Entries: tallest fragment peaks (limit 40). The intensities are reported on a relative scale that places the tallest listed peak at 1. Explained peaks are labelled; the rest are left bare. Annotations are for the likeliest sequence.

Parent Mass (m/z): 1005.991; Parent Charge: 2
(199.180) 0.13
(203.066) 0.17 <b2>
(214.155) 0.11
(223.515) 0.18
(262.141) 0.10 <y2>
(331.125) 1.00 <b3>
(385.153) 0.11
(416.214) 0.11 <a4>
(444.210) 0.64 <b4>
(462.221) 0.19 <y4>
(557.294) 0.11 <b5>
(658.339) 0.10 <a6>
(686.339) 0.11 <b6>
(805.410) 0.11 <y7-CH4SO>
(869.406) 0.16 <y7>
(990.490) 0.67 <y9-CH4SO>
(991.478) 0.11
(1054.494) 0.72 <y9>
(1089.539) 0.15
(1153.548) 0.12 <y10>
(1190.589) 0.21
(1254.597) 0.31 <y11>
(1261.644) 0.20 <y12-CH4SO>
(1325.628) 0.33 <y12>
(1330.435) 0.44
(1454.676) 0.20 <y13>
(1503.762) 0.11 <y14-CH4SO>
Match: SDQLLEATVGQFM[+15.9949]IEADK 99%
PTMs: oxidation on M13
Calculated mass: 2009.9616 Da
Cleavages seen: 11 of 17
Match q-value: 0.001

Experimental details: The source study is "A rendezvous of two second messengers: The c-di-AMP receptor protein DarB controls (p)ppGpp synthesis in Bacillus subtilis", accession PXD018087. Taxon: Bacillus subtilis subsp. subtilis str. 168. The study sought binding partners of the c-di-AMP receptor protein DarB in Bacillus subtilis. His-tagged DarB immobilised on a Ni-NTA column was incubated with B. subtilis crude extract, with an empty vector column as control. In vivo, Strep-tagged DarB or an empty vector was enriched from cells grown at low or high potassium, and co-eluting proteins were identified by LC-MS/MS of gel bands. Conditions of this sample: strain: 168; material: affinity pull-down eluate; extract: SDS-PAGE gel band, in-gel trypsin digest. Enzyme: trypsin. The fragmentation method was HCD.